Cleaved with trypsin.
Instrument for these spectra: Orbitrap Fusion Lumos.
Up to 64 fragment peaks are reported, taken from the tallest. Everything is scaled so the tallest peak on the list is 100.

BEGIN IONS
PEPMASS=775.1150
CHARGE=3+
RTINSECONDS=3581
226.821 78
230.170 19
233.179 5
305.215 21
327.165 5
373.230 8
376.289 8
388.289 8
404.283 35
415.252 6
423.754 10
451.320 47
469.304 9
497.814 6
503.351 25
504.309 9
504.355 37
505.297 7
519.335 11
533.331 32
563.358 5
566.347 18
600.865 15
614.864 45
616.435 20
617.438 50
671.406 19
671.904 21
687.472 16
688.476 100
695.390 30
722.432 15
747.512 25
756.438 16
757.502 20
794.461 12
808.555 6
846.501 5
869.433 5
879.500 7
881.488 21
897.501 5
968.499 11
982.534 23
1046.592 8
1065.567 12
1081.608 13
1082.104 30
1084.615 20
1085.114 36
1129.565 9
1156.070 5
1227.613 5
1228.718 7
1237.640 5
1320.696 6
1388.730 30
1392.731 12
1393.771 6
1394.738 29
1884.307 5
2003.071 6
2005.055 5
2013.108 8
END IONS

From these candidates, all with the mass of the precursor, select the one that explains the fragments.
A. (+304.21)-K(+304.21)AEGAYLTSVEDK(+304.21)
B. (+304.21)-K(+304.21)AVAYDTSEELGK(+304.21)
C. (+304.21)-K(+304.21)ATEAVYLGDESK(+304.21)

A
Matched b and y ions stand at 14 for A, 3 for B and 2 for C.

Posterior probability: 0.99
Fragment annotation:
ion	m/z
tag ion	305.215
y(1)	451.320
b(3)^2	469.304
b(4)^2	497.814
b(5)^2	533.331
y(2)	566.347
b(6)^2	614.864
b(7)^2	671.406
b(7)^2 isotope	671.904
y(3)	695.390
b(9)-H2O^2	756.438
y(4)	794.461
b(2)	808.555
b(11)^2	879.500
y(5)	881.488
y(6)	982.534
b(6)	1228.718